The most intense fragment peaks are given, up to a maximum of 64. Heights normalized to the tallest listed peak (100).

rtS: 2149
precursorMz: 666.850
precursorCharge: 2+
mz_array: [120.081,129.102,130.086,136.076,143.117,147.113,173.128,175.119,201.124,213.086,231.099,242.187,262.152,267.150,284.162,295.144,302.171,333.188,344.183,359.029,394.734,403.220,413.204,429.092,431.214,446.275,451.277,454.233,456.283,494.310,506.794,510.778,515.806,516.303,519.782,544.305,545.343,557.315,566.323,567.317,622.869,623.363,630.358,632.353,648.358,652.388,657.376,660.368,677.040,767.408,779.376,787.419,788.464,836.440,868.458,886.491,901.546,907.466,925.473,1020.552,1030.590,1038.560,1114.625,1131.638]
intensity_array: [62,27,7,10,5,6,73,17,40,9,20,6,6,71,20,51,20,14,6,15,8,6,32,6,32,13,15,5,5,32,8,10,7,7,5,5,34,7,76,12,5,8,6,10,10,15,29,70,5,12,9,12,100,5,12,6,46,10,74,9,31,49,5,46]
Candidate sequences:
- FFLGTDSAPHLK 99%
Formula: C63H93N15O17 | Share of listed intensity explained: 33% | Cleavages seen: 7 of 11 | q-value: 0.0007 | Measured neutral mass: 1331.685 Da
Peak labels: {"120.081": "immonium F", "129.102": "y1-H2O", "130.086": "y1-NH3", "147.113": "y1", "242.187": "y2-H2O", "267.150": "a2", "295.144": "b2", "454.233": "y9-H2O++", "494.310": "y4", "510.778": "y10-H2O++", "519.782": "y10++", "652.388": "y6", "767.408": "y7", "868.458": "y8", "907.466": "y9-H2O", "925.473": "y9", "1020.552": "y10-H2O", "1038.560": "y10"}

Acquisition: Peptides were generated by digestion with trypsin. The fragmentation method was HCD, and the measurements were made on LTQ Orbitrap Elite.